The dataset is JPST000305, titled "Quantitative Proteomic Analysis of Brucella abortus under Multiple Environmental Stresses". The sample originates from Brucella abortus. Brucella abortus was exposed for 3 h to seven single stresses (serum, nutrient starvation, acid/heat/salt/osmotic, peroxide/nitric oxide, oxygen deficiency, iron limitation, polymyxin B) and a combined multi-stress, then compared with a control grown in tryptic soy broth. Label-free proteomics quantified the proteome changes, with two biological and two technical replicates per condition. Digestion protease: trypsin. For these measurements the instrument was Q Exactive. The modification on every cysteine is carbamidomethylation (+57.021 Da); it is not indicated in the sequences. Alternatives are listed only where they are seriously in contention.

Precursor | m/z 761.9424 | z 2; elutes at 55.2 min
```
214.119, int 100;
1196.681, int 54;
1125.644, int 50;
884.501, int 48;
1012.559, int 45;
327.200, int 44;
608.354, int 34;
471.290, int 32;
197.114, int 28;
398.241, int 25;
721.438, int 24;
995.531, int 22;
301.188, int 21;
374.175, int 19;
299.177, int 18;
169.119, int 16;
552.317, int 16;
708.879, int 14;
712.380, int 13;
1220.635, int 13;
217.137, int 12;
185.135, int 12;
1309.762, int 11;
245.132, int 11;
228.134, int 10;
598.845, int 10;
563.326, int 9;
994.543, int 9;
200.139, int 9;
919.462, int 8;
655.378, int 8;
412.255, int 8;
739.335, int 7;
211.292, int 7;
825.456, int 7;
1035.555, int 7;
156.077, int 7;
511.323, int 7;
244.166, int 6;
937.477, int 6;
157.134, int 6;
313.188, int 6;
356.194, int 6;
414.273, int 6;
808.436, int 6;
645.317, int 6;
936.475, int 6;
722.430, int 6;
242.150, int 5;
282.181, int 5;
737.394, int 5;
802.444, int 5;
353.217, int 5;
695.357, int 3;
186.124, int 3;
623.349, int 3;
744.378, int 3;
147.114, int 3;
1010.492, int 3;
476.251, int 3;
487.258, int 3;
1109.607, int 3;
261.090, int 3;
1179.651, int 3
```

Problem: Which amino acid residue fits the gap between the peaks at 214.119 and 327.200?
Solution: A gap of 113.081 fits leucine or isoleucine (L/I), residue mass 113.084.

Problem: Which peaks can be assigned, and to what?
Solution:
147.114  y1
244.166  y2
301.188  y3
414.273  y4
471.290  y5
608.354  y6
721.438  y7
884.501  y8
1012.559  y9
1125.644  y10
563.326  y10^2
1196.681  y11
598.845  y11^2
1309.762  y12
655.378  y12^2
214.119  b2
327.200  b3
398.241  b4
511.323  b5
802.444  b7
1109.607  b10
995.531  y9-NH3
1179.651  y11-NH3
1035.555  b9-NH3
186.124  a2
200.139  int NI-CO
228.134  int NI
242.150  int LQ
313.188  int ALQ
412.255  int NIAL
476.251  int ALQY

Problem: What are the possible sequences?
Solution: VNIALQYIHGIGPK (0.99)

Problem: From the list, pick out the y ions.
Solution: y1, y2, y3, y4, y5, y6, y7, y8, y9, y10, y11 and y12.

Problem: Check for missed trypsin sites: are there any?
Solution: No missed sites.

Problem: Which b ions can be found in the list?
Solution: b2, b3, b4, b5, b7 and b10.